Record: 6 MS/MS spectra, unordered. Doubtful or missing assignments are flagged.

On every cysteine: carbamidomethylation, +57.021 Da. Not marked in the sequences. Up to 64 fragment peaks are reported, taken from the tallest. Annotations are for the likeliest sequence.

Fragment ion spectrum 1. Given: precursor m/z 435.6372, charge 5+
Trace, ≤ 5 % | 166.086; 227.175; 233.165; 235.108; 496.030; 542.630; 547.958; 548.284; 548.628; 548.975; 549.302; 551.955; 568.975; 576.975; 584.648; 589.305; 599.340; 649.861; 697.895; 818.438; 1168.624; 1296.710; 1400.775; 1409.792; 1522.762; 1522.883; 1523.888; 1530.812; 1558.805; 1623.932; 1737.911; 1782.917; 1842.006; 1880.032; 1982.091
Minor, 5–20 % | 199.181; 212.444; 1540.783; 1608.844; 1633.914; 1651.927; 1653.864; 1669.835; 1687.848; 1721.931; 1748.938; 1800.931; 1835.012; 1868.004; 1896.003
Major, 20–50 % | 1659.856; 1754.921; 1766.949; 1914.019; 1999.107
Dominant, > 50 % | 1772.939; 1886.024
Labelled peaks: {"b2 +LL": 227.18, "b5 +EKD": 599.34, "b12^2": 697.90, "b13 +K": 1522.88, "b14 +E": 1651.93, "b15 +D": 1766.95, "b16 +F": 1914.02, "y13-NH3": 1558.81, "y15-H2O": 1800.93, "b14-H2O": 1633.91, "b15-H2O": 1748.94, "b16-H2O": 1896.00, "a2": 199.18, "a14": 1623.93, "a16": 1886.02}
Assignment: LLEKDRQNRLGAKEDFLE
ID confidence: fairly confident
Mods: none
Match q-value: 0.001
Precursor neutral mass: 2173.150 Da

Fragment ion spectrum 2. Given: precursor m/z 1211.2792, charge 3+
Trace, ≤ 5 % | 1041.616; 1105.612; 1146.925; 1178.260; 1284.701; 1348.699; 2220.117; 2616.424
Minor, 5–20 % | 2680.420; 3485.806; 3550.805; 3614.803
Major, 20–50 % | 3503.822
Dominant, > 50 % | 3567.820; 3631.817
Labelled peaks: {"y9": 1105.61, "y11 +QD": 1348.70, "y22": 2680.42, "y9-CH4SO": 1041.62, "y11-CH4SO": 1284.70, "y22-CH4SO": 2616.42, "prec": 3631.82}
Assignment: [Acetyl]-ASM[Oxidation]GTLAFDEYGRPFLIIKDQDRKSRLM[Oxidation]GLE
ID confidence: tentative
Precursor neutral mass: 3630.816 Da

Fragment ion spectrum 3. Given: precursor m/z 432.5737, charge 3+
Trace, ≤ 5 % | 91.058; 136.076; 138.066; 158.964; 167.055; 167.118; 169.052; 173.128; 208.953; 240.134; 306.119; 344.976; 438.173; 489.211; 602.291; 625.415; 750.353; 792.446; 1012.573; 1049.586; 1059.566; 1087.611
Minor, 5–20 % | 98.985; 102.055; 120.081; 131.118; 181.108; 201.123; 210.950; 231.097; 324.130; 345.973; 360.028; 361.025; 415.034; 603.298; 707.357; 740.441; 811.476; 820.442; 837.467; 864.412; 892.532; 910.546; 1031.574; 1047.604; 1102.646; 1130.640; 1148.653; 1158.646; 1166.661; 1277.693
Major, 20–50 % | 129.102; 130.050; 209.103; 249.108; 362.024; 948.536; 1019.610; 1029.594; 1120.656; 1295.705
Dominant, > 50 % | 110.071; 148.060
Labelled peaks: {"y1 +E": 148.06, "y2 +T": 249.11, "y9": 1087.61, "y10 +A": 1158.65, "b2 +HA": 209.10, "b3 +D": 324.13, "b4 +N": 438.17, "b6 +LR": 707.36, "b7 +L": 820.44, "b8 +K": 948.54, "b9 +V": 1047.60, "b10 +T": 1148.65, "y1-H2O": 130.05, "y2-H2O": 231.10, "b3-H2O": 306.12, "b9-H2O": 1029.59, "b10-H2O": 1130.64, "a2": 181.11, "a7": 792.45, "a9": 1019.61, "a10": 1120.66, "prec": 1295.71, "int(VT-CO)": 173.13, "int(VT)": 201.12, "imm. E": 102.06, "imm. H": 110.07}
Assignment: HADNLRLKVTE
ID confidence: confident
Mods: none
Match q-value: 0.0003
Precursor neutral mass: 1294.699 Da

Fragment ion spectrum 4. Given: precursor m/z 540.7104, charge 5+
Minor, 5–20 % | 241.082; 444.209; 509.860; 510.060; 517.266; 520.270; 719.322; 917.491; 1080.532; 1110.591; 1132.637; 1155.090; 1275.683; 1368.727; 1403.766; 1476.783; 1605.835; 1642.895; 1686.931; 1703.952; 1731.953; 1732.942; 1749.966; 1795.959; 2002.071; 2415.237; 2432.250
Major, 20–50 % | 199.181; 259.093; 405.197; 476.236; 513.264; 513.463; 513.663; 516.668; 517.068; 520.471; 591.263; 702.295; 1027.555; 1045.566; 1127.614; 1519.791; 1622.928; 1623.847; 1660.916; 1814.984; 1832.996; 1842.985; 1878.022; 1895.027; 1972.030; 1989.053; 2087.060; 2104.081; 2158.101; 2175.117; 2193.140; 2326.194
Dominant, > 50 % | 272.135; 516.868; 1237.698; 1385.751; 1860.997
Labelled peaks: {"y10": 1237.70, "y13 +EQE": 1623.85, "y15^2 +PI": 917.49, "y17 +PA": 2002.07, "y12-H2O": 1476.78, "y13-H2O": 1605.84, "a2": 199.18}
Assignment: LIPFVKPAPIEQEPSKKQKKQHE
ID confidence: tentative
Precursor neutral mass: 2698.516 Da

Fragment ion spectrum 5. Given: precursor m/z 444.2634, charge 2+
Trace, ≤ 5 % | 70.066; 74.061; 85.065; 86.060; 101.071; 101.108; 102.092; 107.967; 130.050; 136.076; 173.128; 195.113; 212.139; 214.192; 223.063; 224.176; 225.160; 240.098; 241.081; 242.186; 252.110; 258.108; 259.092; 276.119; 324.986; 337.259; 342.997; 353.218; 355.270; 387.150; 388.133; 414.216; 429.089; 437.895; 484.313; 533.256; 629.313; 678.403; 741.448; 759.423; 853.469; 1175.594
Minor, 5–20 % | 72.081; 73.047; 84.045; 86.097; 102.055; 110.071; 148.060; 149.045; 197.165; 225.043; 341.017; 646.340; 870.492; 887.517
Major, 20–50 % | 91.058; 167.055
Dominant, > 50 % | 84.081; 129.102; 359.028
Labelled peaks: {"y1 +E": 148.06, "y2 +Q": 276.12, "y4 +KE": 533.26, "y5 +L": 646.34, "y6 +I": 759.42, "b2 +KI": 242.19, "b3 +L": 355.27, "y1-H2O": 130.05, "y2-H2O": 258.11, "y2-NH3": 259.09, "y3-H2O": 387.15, "y3-NH3": 388.13, "y5-NH3": 629.31, "b2-H2O": 224.18, "b2-NH3": 225.16, "b3-H2O": 337.26, "a1": 101.11, "a2": 214.19, "prec": 887.52, "imm. E-H2O": 84.05, "imm. K-NH3": 84.08, "imm. L/I": 86.10, "imm. Q": 101.07, "imm. E": 102.06}
Assignment: KILKEQE
ID confidence: fairly confident
Mods: none
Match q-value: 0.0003
Precursor neutral mass: 886.512 Da

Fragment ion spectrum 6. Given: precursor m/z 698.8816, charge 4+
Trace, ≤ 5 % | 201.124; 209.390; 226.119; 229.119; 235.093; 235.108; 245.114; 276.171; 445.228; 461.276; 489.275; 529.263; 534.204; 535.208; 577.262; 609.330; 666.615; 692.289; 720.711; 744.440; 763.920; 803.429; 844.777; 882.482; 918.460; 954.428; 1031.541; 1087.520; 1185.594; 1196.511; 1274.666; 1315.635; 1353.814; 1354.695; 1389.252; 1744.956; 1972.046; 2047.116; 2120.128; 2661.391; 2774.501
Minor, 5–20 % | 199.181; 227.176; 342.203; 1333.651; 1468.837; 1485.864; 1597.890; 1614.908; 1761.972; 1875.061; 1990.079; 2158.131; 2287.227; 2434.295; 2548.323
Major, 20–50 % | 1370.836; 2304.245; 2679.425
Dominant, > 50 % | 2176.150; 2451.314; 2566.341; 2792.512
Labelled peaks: {"y12": 1370.84, "y13 +D": 1485.86, "y14 +E": 1614.91, "y15 +F": 1761.97, "y16 +L": 1875.06, "y17 +D": 1990.08, "y21": 2451.31, "y22 +D": 2566.34, "y23 +L": 2679.43, "b2 +LL": 227.18, "b3 +D": 342.20, "b4 +F": 489.28, "b7 +KGE": 803.43, "b8 +D": 918.46, "b9 +L": 1031.54, "b19": 2176.15, "b20 +K": 2304.25, "b23^3 +RKG": 882.48, "y12-NH3": 1353.81, "y13-NH3": 1468.84, "y14-NH3": 1597.89, "y15-NH3": 1744.96, "y21-NH3": 2434.30, "y22-H2O": 2548.32, "y22-H2O^2": 1274.67, "b19-H2O": 2158.13, "b20-NH3": 2287.23, "a2": 199.18, "a4": 461.28, "prec": 2792.51, "int(LD-CO)": 201.12, "int(LD)": 229.12, "int(FK)": 276.17}
Assignment: LLDFKGEDLFEDGGIIRRTKRKGE
ID confidence: confident
Mods: none
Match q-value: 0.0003
Precursor neutral mass: 2791.497 Da

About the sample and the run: Sample organism: Homo sapiens. The study maps phosphorylation sites on recombinant human Sgk3 kinase purified from two expression hosts, insect Sf9 cells and human HEK 293T cells, to check stimulation loop, turn motif and hydrophobic motif phosphorylation. Each purified protein was digested with GluC and analysed by LC-MS/MS. Proteolysis was carried out with Glu-C. The experiment used Q Exactive as its mass spectrometer. Fragment m/z values are singly charged equivalents where a charge could be assigned, and as recorded otherwise.